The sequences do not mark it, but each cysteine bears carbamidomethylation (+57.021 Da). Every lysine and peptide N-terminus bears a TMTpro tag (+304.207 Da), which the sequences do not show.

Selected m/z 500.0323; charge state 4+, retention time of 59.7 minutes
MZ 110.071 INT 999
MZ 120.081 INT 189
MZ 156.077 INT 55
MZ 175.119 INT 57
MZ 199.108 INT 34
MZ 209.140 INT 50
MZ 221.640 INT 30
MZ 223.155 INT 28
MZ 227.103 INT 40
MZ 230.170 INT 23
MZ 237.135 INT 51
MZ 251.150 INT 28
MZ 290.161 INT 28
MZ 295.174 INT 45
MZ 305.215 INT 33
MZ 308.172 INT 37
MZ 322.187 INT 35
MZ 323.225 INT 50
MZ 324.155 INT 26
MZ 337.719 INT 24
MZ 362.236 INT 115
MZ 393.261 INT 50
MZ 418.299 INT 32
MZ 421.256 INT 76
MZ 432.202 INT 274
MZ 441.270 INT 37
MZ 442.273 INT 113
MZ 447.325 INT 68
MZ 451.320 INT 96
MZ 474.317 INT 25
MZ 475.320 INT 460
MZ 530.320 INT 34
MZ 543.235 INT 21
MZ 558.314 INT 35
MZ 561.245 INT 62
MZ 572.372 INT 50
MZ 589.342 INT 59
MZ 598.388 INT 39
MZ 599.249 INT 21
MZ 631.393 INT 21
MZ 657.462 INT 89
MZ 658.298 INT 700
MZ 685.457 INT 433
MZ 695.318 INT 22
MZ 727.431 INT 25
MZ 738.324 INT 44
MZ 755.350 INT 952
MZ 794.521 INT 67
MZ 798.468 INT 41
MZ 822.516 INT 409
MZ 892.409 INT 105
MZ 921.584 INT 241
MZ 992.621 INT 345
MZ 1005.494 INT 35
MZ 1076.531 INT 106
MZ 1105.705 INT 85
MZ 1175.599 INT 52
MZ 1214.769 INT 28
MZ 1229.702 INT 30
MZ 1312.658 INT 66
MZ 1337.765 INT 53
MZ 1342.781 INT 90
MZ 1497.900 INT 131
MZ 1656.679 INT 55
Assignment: GLPLHVALHPPEPCR, confident, 99%
Modified residues: only the fixed ones
Elemental formula: C84[13C]7H146N24[15N]2O22S
Matched intensity: 81%
Bonds covered: 13 of 14
Source protein: Transmembrane protein 132A (Tmem132a, Q80WF4)
Residues: 730-744
Taxon: Rattus norvegicus
Ion assignments: 175.119 = y1, 432.202 = y3, 561.245 = y4, 658.298 = y5, 755.350 = y6, 892.409 = y7, 1005.494 = y8, 1076.531 = y9, 1175.599 = y10, 1312.658 = y11, 362.236 = b1, 475.320 = b2, 572.372 = b3, 685.457 = b4, 822.516 = b5, 921.584 = b6, 992.621 = b7, 1105.705 = b8, 543.235 = y4-H2O, 738.324 = y6-NH3, 447.325 = a2, 657.462 = a4, 794.521 = a5, 199.108 = internal-PE-CO, 209.140 = internal-HV-CO, 223.155 = internal-LH-CO, 227.103 = internal-PE, 237.135 = internal-HV, 251.150 = internal-LH, 308.172 = internal-HVA, 322.187 = internal-ALH, 324.155 = internal-PPE, 421.256 = internal-LHVA, 631.393 = internal-PLHVAL, 110.071 = imm H, 305.215 = cleaved tag

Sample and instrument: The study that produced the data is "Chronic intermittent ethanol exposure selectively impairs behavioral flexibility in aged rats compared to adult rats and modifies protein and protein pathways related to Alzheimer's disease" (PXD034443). The sample analysed here came from Rattus norvegicus. Proteolytic enzyme: trypsin. Source instrument: Q Exactive HF.